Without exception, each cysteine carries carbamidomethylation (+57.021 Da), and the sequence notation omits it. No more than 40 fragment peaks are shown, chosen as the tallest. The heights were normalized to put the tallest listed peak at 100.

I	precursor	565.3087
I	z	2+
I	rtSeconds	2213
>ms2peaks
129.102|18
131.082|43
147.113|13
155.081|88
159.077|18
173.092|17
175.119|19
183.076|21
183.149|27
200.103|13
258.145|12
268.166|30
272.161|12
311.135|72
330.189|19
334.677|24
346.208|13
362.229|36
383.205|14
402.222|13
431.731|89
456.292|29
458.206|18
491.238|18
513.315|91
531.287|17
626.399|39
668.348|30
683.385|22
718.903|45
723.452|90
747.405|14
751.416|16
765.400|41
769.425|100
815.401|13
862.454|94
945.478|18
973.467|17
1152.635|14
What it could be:
- PGLPPHGQQAK: almost certain
Modifications: none
Taxon: Homo sapiens
Measured neutral mass: 1128.603 Da
Order taken from the database: P1-G2, G7-Q8, Q9-A10
Fragment ions: y8 862.454 | y8++ 431.731 | b2 155.081 | y7 765.400 | b3 268.166 | y6 668.348 | y6++ 334.677 | y1-H2O 129.102 | y5 531.287 | y7++ 383.205 | y1 147.113 | y3 346.208
Likely also present: SATAGRPSGSTPLGPLAR (3+), giving b2 159.077 | y1 175.119 | y4 456.292 | y5 513.315 | y6 626.399 | y7 723.452 | b11 973.467 | y12 1152.635

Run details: The sample under study is from Homo sapiens. Fragmentation | HCD.